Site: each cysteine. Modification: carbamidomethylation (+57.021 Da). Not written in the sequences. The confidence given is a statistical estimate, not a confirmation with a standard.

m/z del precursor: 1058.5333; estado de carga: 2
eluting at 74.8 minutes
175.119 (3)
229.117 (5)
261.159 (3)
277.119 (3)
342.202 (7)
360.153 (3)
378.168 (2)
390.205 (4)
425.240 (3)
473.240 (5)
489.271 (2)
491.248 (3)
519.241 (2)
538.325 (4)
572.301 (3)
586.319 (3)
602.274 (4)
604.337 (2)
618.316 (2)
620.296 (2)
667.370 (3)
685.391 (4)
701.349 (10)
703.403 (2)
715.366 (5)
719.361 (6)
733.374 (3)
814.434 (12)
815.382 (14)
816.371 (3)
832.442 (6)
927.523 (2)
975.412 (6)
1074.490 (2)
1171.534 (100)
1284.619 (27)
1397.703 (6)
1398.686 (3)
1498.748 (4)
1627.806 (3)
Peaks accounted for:
ion	m/z
y1	175.12
b2	229.12
int. LF	261.16
int. FE	277.12
b3	342.20
int. FET-H2O	360.15
int. FET	378.17
int. ELF	390.21
b4	489.27
int. LFET	491.25
int. ELFE	519.24
b5	618.32
b6-H2O	701.35
b6	719.36
b7-H2O	814.43
y8	815.38
b7	832.44
b8-H2O	927.52
y9	975.41
y10	1074.49
y11	1171.53
y12	1284.62
y13	1397.70
y14	1498.75
y15	1627.81
Best match: VELFETIIPVCPPACGSAR, confident
Modifications: only the fixed ones
Precursor error: +1.3 ppm
Matched intensity: 83%
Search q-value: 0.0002
Protein match: Ig-like domain-containing protein (PSYICH_LOCUS9488, A0A9P0GG05)
Position in protein: 315-333
Organism: Psylliodes chrysocephalus
Measured neutral mass: 2115.052 Da

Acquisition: The sample comes from Psylliodes chrysocephalus. Proteins were cut into peptides with trypsin. The measurements used Q Exactive as the mass spectrometer and HCD for fragmentation.